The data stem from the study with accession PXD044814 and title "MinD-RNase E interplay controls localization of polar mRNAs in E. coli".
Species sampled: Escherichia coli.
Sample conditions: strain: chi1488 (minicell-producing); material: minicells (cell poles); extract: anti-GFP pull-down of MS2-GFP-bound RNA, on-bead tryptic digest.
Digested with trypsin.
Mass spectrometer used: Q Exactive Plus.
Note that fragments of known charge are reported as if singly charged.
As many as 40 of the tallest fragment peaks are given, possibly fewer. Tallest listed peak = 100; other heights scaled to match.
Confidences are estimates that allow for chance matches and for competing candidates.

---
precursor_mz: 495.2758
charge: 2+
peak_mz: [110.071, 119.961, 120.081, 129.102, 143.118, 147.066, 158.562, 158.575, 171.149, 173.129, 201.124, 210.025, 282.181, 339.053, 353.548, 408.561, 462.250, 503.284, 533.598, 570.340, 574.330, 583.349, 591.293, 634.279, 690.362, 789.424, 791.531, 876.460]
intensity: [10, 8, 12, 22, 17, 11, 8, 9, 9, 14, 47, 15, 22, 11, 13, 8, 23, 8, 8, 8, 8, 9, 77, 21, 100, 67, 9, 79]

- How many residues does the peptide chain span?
  A total of 9 residues.

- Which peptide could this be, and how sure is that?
  ISVVEVMGR (confident, 99%)

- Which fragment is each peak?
  - a2, 173.13
- b2, 201.12
- b3-H2O, 282.18
- y4, 462.25
- y5, 591.29
- y6, 690.36
- y7, 789.42
- y8, 876.46

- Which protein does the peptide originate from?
  ATP-dependent 6-phosphofructokinase isozyme 1 (pfkA, P0A797), residues 164 to 172.